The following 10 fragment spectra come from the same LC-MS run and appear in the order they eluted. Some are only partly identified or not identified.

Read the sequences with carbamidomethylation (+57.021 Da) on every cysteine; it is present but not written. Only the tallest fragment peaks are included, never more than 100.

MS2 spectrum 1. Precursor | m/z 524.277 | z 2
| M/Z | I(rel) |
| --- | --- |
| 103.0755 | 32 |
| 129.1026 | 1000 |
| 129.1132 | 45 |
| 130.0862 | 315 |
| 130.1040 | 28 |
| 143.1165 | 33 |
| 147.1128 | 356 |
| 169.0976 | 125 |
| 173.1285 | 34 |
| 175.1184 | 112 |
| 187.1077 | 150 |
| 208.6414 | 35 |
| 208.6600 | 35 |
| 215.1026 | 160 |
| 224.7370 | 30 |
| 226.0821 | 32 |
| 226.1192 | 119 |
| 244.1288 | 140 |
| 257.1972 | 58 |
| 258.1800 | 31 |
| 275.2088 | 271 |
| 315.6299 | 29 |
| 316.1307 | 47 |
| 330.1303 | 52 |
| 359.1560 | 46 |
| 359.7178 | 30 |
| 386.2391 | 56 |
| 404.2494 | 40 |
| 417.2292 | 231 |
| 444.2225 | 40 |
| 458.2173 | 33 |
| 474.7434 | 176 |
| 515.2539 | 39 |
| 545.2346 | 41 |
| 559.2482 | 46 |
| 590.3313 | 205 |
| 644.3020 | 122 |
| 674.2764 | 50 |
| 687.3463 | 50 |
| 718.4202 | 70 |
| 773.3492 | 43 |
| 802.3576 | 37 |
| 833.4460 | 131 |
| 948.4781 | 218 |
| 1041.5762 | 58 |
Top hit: VDDKWEKK (99%)
Mods: none | Formula: C47H74N12O15 | Theoretical neutral mass: 1046.5397 Da | Share of listed intensity explained: 82%
Interpreted peaks: 147.1128 (y1), 275.2088 (y2), 404.2494 (y3), 590.3313 (y4), 718.4202 (y5), 359.7178 (y5 2+), 833.4460 (y6), 417.2292 (y6 2+), 948.4781 (y7), 474.7434 (y7 2+), 215.1026 (b2), 330.1303 (b3), 458.2173 (b4), 644.3020 (b5), 773.3492 (b6), 129.1026 (y1-H2O), 130.0862 (y1-NH3), 257.1972 (y2-H2O), 258.1800 (y2-NH3), 386.2391 (y3-H2O), 187.1077 (a2), 244.1288 (internal-DK), 316.1307 (internal-WE), 359.1560 (internal-DDK), 444.2225 (internal-KWE), 545.2346 (internal-DDKW), 559.2482 (internal-DKWE), 130.1040 (y1-H2O iso1)

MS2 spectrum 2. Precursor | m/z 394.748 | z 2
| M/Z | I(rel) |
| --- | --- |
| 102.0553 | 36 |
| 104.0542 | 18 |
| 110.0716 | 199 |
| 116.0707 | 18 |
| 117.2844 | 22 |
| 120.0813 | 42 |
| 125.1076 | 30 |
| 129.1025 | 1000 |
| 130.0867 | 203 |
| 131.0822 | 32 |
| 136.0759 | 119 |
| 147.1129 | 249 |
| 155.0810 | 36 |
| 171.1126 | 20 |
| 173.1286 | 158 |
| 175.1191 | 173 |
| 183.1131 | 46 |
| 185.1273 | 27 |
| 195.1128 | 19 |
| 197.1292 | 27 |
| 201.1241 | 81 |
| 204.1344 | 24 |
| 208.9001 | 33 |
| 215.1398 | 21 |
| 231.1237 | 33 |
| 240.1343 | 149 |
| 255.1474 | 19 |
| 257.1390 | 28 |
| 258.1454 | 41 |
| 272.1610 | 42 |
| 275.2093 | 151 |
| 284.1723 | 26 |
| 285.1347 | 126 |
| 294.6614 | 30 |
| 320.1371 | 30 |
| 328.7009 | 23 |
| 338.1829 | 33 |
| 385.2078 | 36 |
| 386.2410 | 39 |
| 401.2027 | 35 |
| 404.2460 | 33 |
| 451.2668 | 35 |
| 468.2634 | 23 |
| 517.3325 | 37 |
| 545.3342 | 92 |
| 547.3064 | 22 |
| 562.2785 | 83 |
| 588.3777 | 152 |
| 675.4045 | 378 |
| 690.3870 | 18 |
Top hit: LSALEKK (99%)
Mods: none | Formula: C35H65N9O11 | Theoretical neutral mass: 787.4804 Da | Share of listed intensity explained: 61%
Interpreted peaks: 147.1129 (y1), 275.2093 (y2), 404.2460 (y3), 517.3325 (y4), 588.3777 (y5), 675.4045 (y6), 201.1241 (b2), 272.1610 (b3), 129.1025 (y1-H2O), 130.0867 (y1-NH3), 183.1131 (b2-H2O), 173.1286 (a2), 386.2410 (prec-NH3 2+), 401.2027 (internal-SALE), 102.0553 (imm(E))

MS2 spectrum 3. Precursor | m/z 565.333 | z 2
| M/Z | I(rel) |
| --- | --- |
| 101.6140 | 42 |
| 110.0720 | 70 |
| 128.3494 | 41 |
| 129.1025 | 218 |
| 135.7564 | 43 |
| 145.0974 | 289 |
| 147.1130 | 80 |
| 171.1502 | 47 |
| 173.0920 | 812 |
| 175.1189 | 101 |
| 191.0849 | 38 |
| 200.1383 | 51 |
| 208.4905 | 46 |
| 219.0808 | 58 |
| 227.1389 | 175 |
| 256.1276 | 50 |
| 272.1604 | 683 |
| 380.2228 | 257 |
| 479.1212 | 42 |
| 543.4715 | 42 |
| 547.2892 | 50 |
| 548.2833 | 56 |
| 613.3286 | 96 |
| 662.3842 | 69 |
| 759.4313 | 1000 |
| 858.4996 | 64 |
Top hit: TAVVPGTSAAKK (90%)
Mods: none | Formula: C49H88N14O16 | Theoretical neutral mass: 1128.6503 Da | Share of listed intensity explained: 79%
Interpreted peaks: 147.1130 (y1), 662.3842 (y7), 759.4313 (y8), 380.2228 (y8 2+), 858.4996 (y9), 173.0920 (b2), 272.1604 (b3), 129.1025 (y1-H2O), 145.0974 (a2), 200.1383 (internal-AK), 256.1276 (internal-PGT)

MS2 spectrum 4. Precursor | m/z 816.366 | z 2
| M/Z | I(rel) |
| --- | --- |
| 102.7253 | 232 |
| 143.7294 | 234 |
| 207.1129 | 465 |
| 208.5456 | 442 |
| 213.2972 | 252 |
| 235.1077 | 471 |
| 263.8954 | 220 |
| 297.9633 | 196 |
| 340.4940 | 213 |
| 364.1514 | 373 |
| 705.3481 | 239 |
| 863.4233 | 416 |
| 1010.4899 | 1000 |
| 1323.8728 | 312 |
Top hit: SFEEEFGTASDKER (90%)
Mods: none | Formula: C69H102N18O28 | Theoretical neutral mass: 1630.7111 Da | Share of listed intensity explained: 59%
Interpreted peaks: 705.3481 (y6), 863.4233 (y8), 1010.4899 (y9), 235.1077 (b2), 364.1514 (b3), 207.1129 (a2)

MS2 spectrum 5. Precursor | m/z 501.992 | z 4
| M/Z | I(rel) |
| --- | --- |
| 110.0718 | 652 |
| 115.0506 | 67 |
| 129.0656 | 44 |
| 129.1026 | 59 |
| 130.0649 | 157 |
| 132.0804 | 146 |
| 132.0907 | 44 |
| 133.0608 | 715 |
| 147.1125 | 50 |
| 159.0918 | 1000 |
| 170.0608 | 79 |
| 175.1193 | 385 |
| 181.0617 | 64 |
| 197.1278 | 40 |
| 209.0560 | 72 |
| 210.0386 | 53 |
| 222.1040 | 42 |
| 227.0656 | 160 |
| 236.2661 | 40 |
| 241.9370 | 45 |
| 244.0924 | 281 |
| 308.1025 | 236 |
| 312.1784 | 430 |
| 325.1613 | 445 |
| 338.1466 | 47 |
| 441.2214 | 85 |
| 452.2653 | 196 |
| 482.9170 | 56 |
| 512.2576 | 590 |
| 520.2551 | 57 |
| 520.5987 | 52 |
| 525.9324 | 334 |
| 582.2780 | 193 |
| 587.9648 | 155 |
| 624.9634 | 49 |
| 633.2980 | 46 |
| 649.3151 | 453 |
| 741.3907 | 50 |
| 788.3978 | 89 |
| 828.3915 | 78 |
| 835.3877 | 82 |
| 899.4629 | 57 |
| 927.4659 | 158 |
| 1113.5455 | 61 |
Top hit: DQWEDRIQVWHAEHR (99%)
Mods: none | Formula: C88H125N29O26 | Theoretical neutral mass: 2003.9351 Da | Share of listed intensity explained: 64%
Interpreted peaks: 175.1193 (y1), 312.1784 (y2), 441.2214 (y3), 512.2576 (y4), 649.3151 (y5), 325.1613 (y5 2+), 835.3877 (y6), 482.9170 (y11 3+), 788.3978 (y12 2+), 525.9324 (y12 3+), 587.9648 (y13 3+), 244.0924 (b2), 227.0656 (b2-NH3), 338.1466 (internal-HAE), 110.0718 (imm(H)), 159.0918 (imm(W))

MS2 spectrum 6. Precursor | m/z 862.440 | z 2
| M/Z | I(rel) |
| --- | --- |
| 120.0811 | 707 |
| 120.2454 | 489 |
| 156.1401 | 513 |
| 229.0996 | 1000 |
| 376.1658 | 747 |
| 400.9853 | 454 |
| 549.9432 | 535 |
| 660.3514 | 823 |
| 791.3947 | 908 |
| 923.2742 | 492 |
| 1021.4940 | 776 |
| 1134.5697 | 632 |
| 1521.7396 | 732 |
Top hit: LTPMFLMVMPGMISR (90%)
Mods: none | Formula: C77H130N18O18S4 | Theoretical neutral mass: 1722.8693 Da | Share of listed intensity explained: 63%
Interpreted peaks: 660.3514 (y6), 791.3947 (y7), 1021.4940 (y9), 1134.5697 (y10), 229.0996 (internal-PM), 376.1658 (internal-PMF), 120.0811 (imm(F))

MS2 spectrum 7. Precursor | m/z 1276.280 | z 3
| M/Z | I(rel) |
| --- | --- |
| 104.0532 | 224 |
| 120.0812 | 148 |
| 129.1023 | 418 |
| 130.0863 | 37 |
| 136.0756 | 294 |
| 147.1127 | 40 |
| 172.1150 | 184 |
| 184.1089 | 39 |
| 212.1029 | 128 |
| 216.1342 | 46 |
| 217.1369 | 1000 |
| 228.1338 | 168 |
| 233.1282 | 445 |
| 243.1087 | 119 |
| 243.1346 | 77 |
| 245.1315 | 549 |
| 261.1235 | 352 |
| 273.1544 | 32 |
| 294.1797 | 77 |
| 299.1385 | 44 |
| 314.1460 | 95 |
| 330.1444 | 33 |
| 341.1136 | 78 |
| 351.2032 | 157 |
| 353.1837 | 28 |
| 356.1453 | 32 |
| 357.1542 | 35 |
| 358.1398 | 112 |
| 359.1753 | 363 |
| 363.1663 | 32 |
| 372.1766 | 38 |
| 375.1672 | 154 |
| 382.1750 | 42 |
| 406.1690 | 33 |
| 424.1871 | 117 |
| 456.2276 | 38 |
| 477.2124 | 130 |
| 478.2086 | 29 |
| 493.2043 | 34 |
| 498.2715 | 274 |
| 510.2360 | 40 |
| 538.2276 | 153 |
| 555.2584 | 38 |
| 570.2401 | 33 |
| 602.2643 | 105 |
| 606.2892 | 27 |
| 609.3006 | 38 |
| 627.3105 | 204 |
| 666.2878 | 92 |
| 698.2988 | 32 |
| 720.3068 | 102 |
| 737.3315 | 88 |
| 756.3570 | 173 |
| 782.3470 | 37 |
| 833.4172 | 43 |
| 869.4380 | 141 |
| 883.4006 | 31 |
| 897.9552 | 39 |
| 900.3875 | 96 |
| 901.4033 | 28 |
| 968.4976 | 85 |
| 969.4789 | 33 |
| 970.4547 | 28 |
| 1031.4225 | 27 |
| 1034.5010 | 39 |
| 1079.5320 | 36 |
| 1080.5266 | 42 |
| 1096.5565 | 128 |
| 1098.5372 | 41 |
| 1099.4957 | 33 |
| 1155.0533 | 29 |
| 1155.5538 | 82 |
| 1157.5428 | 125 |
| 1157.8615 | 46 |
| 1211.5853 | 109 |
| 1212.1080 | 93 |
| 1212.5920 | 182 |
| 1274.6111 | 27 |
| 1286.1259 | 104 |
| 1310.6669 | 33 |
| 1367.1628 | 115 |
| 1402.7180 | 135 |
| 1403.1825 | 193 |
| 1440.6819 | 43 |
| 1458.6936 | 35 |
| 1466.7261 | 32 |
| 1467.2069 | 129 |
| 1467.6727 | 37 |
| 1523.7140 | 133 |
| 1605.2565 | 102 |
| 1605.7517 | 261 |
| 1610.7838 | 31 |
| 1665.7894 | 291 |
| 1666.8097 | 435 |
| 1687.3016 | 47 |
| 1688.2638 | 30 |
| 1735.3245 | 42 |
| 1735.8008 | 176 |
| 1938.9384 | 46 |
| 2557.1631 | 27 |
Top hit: MLNPYYNQAYFLLEEGSKPEEVDQVLEEFGFK (99%)
Mods: none | Formula: C177H256N38O55S | Theoretical neutral mass: 3825.8124 Da | Share of listed intensity explained: 65%
Interpreted peaks: 147.1127 (y1), 294.1797 (y2), 351.2032 (y3), 498.2715 (y4), 627.3105 (y5), 756.3570 (y6), 869.4380 (y7), 968.4976 (y8), 1096.5565 (y9), 1211.5853 (y10), 606.2892 (y10 2+), 1310.6669 (y11), 1665.7894 (y14), 833.4172 (y14 2+), 969.4789 (y17 2+), 1098.5372 (y19 2+), 1155.0533 (y20 2+), 245.1315 (b2), 359.1753 (b3), 456.2276 (b4), 782.3470 (b6), 129.1023 (y1-H2O), 130.0863 (y1-NH3), 609.3006 (y5-H2O), 1079.5320 (y9-NH3), 602.2643 (b5-NH3), 217.1369 (a2), 184.1089 (internal-NP-CO), 212.1029 (internal-NP), 216.1342 (internal-SK), 228.1338 (internal-LN), 233.1282 (internal-PY-CO), 243.1087 (internal-NQ), 243.1346 (internal-LE), 261.1235 (internal-PY), 273.1544 (internal-GSK), 314.1460 (internal-NQA), 356.1453 (internal-PEE), 363.1663 (internal-QAY), 372.1766 (internal-LEE), 375.1672 (internal-NPY), 382.1750 (internal-AYF), 406.1690 (internal-YNQ), 424.1871 (internal-PYY), 510.2360 (internal-QAYF), 538.2276 (internal-NPYY), 570.2401 (internal-PEEVD), 666.2878 (internal-PYYNQ), 698.2988 (internal-PEEVDQ), 104.0532 (imm(M)), 120.0812 (imm(F)), 136.0756 (imm(Y)), 1080.5266 (y9-NH3 iso1)

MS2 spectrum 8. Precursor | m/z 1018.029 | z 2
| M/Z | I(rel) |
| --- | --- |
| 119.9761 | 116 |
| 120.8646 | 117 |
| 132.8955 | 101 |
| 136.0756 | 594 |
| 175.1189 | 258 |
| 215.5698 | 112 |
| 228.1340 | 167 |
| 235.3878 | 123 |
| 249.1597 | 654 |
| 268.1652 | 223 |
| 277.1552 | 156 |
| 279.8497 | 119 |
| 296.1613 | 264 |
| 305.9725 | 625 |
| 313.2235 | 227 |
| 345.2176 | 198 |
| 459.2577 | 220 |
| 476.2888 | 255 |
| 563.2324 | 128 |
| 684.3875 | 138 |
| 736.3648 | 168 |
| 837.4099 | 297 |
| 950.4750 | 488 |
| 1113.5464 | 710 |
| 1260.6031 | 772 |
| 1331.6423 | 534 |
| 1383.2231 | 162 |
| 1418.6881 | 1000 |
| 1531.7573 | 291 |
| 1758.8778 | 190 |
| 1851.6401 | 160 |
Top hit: YIGGLLSAFYLTGEEVFR (99%)
Mods: none | Formula: C97H143N21O27 | Theoretical neutral mass: 2034.0462 Da | Share of listed intensity explained: 66%
Interpreted peaks: 175.1189 (y1), 736.3648 (y6), 837.4099 (y7), 950.4750 (y8), 1113.5464 (y9), 1260.6031 (y10), 1331.6423 (y11), 1418.6881 (y12), 1531.7573 (y13), 1758.8778 (y16), 277.1552 (b2), 249.1597 (a2), 228.1340 (internal-IGG), 136.0756 (imm(Y))

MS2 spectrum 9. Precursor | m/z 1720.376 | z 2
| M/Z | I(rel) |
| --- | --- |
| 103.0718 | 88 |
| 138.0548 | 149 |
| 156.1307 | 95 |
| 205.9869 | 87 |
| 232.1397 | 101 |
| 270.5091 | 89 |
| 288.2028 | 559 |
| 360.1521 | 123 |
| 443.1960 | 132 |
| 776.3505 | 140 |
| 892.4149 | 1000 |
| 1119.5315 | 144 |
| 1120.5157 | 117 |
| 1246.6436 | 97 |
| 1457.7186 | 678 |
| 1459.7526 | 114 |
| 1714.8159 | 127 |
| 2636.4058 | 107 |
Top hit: FLTPDFTSLDVLTFAGSGIPAGINIPNYDDLR (60%)
Interpreted peaks: 288.2028 (y2), 892.4149 (y7), 1119.5315 (y9), 1457.7186 (y13)

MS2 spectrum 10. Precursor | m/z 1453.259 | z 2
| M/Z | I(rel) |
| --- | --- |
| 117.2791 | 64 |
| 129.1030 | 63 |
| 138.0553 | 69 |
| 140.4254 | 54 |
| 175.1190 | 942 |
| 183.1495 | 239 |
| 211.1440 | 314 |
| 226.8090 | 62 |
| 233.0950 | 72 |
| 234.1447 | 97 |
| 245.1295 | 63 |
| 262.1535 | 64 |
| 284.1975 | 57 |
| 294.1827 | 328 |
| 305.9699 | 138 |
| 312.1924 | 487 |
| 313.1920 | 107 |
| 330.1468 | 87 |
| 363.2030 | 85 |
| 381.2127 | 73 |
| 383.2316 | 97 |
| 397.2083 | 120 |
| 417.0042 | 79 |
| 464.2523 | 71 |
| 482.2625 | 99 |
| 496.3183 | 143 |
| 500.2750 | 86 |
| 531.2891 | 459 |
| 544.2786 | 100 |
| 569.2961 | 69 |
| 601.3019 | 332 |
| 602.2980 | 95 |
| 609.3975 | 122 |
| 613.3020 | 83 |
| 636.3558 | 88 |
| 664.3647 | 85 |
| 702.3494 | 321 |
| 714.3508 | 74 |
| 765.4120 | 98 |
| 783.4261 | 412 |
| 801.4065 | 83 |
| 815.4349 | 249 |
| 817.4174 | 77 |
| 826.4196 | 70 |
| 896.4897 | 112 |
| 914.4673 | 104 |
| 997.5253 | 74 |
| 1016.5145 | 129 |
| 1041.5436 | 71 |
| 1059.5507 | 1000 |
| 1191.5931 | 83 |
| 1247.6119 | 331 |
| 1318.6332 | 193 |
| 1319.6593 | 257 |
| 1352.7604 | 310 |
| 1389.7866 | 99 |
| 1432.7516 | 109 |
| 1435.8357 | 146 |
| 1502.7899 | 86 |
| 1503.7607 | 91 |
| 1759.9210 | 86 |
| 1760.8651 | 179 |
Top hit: TMPLTSTSLTIGSLALAGMPFLTGFYSK (90%)
Mods: none | Formula: C133H213N29O39S2 | Theoretical neutral mass: 2904.5017 Da | Share of listed intensity explained: 42%
Interpreted peaks: 234.1447 (y2), 397.2083 (y3), 601.3019 (y5), 702.3494 (y6), 815.4349 (y7), 1059.5507 (y9), 1247.6119 (y11), 1318.6332 (y12), 1502.7899 (y14), 1759.9210 (y17), 233.0950 (b2), 330.1468 (b3), 544.2786 (b5), 129.1030 (y1-H2O), 1041.5436 (y9-H2O), 613.3020 (b6-H2O), 714.3508 (b7-H2O), 914.4673 (b9-H2O), 294.1827 (internal-PLT-H2O), 312.1924 (internal-PLT), 500.2750 (internal-PLTST)

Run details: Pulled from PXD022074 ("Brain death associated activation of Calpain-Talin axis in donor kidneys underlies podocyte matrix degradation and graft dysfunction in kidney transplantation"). Sample organism: Homo sapiens. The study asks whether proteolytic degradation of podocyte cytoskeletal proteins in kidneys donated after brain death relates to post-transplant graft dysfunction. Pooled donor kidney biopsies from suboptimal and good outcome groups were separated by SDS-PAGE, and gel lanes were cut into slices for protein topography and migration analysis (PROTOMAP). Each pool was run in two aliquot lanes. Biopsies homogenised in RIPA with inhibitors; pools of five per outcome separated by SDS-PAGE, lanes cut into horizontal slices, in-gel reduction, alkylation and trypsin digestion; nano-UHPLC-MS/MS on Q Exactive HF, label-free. Recorded for this sample: run type: fraction series; material: kidney cortex biopsy, pooled; fraction: gel slice 09. The sample was digested using trypsin. The instrument in this experiment was Q Exactive HF.